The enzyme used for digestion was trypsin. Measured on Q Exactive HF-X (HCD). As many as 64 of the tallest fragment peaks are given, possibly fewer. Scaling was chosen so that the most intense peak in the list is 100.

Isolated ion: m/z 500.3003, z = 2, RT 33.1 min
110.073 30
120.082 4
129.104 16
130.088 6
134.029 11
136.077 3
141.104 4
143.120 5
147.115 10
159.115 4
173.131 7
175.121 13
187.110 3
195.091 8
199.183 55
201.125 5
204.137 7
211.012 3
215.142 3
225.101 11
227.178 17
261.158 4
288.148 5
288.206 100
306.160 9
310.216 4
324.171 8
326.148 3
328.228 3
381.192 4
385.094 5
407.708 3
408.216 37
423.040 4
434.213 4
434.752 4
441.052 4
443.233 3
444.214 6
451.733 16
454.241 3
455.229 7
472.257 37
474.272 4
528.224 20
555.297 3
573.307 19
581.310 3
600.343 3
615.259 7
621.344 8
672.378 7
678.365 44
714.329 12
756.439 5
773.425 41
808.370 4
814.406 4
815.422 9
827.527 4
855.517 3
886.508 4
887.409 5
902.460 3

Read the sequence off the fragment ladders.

A precursor at m/z 500.3003 with charge 2+ means a neutral mass of 998.586 Da.

y ladder, read from the C-terminal end, beginning with water plus a proton (19.018):
y1 147.115: +128.097 = K
y2 261.158: +114.043 = N
y4 472.257: +211.099 = a gap that may be N + P (this step gives no order)
y5 573.307: +101.050 = T
y6 672.378: +99.071 = V
y7 773.425: +101.047 = T
y8 886.508: +113.083 = L/I
Remainder from the last y ion to MH+: 113.09 = L/I

From the N-terminus, the b series, with one proton (1.007) as its origin:
b2 227.178: +226.171 = a mass that would fit L/I + L/I
b3 328.228: +101.050 = T

These steps get as far as LLTVT{211.099}NK, leaving the gaps open. Leu and Ile weigh the same, so both are written L.

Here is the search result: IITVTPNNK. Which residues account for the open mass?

PN accounts for the 211.099 gap (calc. 211.096).
Total: 998.576 Da calculated, 998.586 Da from the precursor.

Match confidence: near certain, 99%
Annotation:
147.12 → y(1)
261.16 → y(2)
472.26 → y(4)
573.31 → y(5)
672.38 → y(6)
773.43 → y(7)
886.51 → y(8)
227.18 → b(2)
328.23 → b(3)
129.10 → y(1)-H2O
130.09 → y(1)-NH3
455.23 → y(4)-NH3
555.30 → y(5)-H2O
434.75 → y(8)-H2O 2+
310.22 → b(3)-H2O
199.18 → a(2)
326.15 → internal PNN
Further peaks fit a co-eluting peptide: VSHGFADIR, charge 2, m/z 501.27; its peaks: y(1) 175.12, b(2) 187.11, y(2) 288.21, b(3) 324.17, b(4) 381.19, y(4) 474.27, y(5) 621.34, y(6) 678.37, b(7) 714.33, y(7) 815.42, y(8) 902.46